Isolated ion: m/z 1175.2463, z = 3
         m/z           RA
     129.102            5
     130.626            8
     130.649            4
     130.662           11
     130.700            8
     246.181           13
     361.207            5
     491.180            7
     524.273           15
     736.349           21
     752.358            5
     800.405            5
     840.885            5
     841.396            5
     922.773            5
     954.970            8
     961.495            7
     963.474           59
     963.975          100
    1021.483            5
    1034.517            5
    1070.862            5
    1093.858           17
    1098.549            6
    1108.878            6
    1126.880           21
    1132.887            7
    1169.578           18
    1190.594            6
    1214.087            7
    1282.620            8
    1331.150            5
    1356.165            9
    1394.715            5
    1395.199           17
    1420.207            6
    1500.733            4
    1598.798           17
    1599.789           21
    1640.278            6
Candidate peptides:
* SLNGQWKFHWAKDPQSRPADFYKPDYDVK (0.90)
Molecular formula: C164H231N43O45
Monoisotopic mass: 3522.7109 Da
Matched intensity: 63%
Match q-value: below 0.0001
Protein match: beta-galactosidase (Amuc_0824, B2UQC2)
Position in protein: 79-107
Species: Akkermansia muciniphila
Order not shown by the fragments: S1-F8, W10-D13, P14-K23, P24-D25, V28-K29
Fragment assignments:
129.10 y(1)-H2O
246.18 y(2)
361.21 y(3)
491.18 int PDYD
524.27 y(4)
736.35 y(6)
954.97 y(16)-NH3²⁺
961.50 b(8)
963.47 y(16)²⁺
963.98 y(16)²⁺ 13C
1098.55 b(9)
1169.58 p-NH3³⁺
1394.72 b(23)²⁺
1500.73 b(25)²⁺
1598.80 b(13)
1599.79 b(13) 13C

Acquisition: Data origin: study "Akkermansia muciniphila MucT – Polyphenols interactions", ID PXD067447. The sample originates from Akkermansia muciniphila ATCC BAA-835. Conditions of this sample: strain: MucT (ATCC BAA-835); material: cells; medium: basal medium; treatment: vehicle control; time: 21 h. Proteins were subjected to digestion with trypsin. Run on Orbitrap Exploris 480, fragmented with HCD.